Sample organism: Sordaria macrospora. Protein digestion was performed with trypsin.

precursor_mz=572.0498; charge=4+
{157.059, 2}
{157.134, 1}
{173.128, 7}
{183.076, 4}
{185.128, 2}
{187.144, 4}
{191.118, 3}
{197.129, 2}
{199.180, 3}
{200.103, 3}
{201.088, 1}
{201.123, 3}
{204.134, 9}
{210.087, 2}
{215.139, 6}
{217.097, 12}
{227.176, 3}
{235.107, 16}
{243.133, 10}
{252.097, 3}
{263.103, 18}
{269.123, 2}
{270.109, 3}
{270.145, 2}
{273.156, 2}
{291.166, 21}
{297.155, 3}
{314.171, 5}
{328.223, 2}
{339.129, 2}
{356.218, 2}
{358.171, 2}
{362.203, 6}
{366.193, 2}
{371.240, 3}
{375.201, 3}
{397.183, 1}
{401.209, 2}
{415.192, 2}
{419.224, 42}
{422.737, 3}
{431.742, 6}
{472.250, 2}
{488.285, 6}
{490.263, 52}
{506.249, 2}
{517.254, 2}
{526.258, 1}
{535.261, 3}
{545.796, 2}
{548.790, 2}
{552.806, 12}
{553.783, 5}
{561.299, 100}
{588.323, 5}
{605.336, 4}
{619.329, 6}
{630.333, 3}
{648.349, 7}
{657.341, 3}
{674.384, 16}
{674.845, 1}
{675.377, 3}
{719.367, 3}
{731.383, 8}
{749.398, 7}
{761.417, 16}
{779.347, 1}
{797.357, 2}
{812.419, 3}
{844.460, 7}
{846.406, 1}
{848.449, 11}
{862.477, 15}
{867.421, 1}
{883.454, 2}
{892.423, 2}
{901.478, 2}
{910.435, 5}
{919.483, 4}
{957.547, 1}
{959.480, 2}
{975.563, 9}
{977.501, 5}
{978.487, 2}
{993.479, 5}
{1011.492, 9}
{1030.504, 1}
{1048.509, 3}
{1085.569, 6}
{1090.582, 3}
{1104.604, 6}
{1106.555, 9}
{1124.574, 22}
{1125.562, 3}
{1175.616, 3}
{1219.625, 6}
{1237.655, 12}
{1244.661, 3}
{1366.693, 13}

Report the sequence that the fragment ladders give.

The uncharged mass of the precursor at m/z 572.0498 (4+) is 2284.170 Da.

y series from the C-terminal end, starting value H2O + H+ (19.018):
y2 204.134: +185.116 = a gap (could be G + K, in either order)
y3 291.166: +87.032 = S
y4 362.203: +71.037 = A
y5 419.224: +57.021 = G
y6 490.263: +71.039 = A
y7 561.299: +71.036 = A
y8 674.384: +113.085 = L/I
y9 761.417: +87.033 = S
y10 848.449: +87.032 = S
y11 919.483: +71.034 = A
y12 1048.509: +129.026 = E
MH+ minus the last y ion: 1236.67 = a gap, left open

Here is the b series, read from the N-terminus and starting from a proton (1.007):
b2 263.103: +262.096 = a gap (could be D + F, or M + M, in either order)
b? 797.357: +534.254 = a gap, left open
b? 910.435: +113.078 = L/I
b? 1011.492: +101.057 = T
b? 1124.574: +113.082 = L/I
b? 1237.655: +113.081 = L/I
b? 1366.693: +129.038 = E

Reading, N- to C-terminus: (262.096 Da)(534.254 Da)LTLLEASSLAAGAS(185.116 Da) (unresolved stretches are given as masses). Leu and Ile weigh the same, so both are written L.

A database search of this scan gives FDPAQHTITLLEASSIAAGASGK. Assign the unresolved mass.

262.096: FD, 262.095 by calculation
534.254: PAQHT, 534.255 by calculation
185.116: GK, 185.116 by calculation
Calculated mass 2284.170 Da; observed 2284.170 Da.

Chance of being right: 99%
Assigned peaks: 204.134 y2+ | 291.166 y3+ | 362.203 y4+ | 419.224 y5+ | 490.263 y6+ | 561.299 y7+ | 674.384 y8+ | 761.417 y9+ | 848.449 y10+ | 919.483 y11+ | 1048.509 y12+ | 263.103 b2+ | 797.357 b7+ | 910.435 b8+ | 1011.492 b9+ | 506.249 b9++ | 1124.574 b10+ | 1237.655 b11+ | 619.329 b11++ | 1366.693 b12+ | 719.367 b13++ | 273.156 y3-H2O+ | 401.209 y5-H2O+ | 472.250 y6-H2O+ | 901.478 y11-H2O+ | 1030.504 y12-H2O+ | 779.347 b7-H2O+ | 892.423 b8-H2O+ | 993.479 b9-H2O+ | 1106.555 b10-H2O+ | 553.783 b10-H2O++ | 1219.625 b11-H2O+ | 674.845 b12-H2O++ | 235.107 a2+ | 157.134 internal IA-CO | 173.128 internal SI-CO | 183.076 internal EA-H2O | 185.128 internal IA | 187.144 internal TI-CO | 197.129 internal TI-H2O | 199.180 internal LL-CO | 200.103 internal AQ | 201.088 internal EA | 201.123 internal SI | 215.139 internal TI | 227.176 internal LL | 243.133 internal LE | 297.155 internal PAQ | 314.171 internal LEA | 328.223 internal ITL | 356.218 internal LLE | 535.261 internal PAQHT | 648.349 internal PAQHTI